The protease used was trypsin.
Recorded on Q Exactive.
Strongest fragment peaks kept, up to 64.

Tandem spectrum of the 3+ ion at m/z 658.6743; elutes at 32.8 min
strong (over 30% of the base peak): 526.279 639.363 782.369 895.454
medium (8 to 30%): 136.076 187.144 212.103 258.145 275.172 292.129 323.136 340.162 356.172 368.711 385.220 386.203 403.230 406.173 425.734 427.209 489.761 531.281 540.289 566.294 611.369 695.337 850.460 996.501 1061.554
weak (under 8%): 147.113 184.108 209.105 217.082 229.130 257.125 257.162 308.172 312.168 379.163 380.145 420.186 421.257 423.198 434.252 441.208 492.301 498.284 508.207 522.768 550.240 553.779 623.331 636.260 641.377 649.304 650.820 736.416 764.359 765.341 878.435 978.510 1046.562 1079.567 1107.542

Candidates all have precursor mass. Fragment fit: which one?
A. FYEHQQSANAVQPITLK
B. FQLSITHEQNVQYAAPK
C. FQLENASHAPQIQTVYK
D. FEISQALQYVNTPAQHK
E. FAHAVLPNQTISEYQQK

E fits best. Looking at matched b and y ions, we get 2 for A, 1 for B, 1 for C, 1 for D and 20 for E.

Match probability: 0.99
Peak annotations: 136.076: imm. Y, 147.113: y1, 184.108: internal PN-CO, 209.105: internal AH, 212.103: internal PN, 217.082: internal SE, 229.130: internal QQ-CO, 257.125: internal QQ, 257.162: y2-H2O, 258.145: y2-NH3, 275.172: y2, 292.129: internal YQ, 308.172: internal HAV, 340.162: internal PNQ, 356.172: b3, 368.711: b7 2+, 380.145: internal SEY, 385.220: y3-H2O, 386.203: y3-NH3, 403.230: y3, 420.186: internal YQQ, 421.257: internal HAVL, 425.734: b8 2+, 427.209: b4, 441.208: internal PNQT, 489.761: b9 2+, 498.284: a5, 508.207: internal SEYQ, 526.279: b5, 531.281: b10-H2O 2+, 540.289: b10 2+, 553.779: y9-H2O 2+, 566.294: y4, 611.369: a6, 639.363: b6, 695.337: y5, 736.416: b7, 764.359: y6-H2O, 765.341: y6-NH3, 782.369: y6, 850.460: b8, 895.454: y7, 978.510: b9, 996.501: y8, 1061.554: b10-H2O, 1079.567: b10, 1107.542: y9-NH3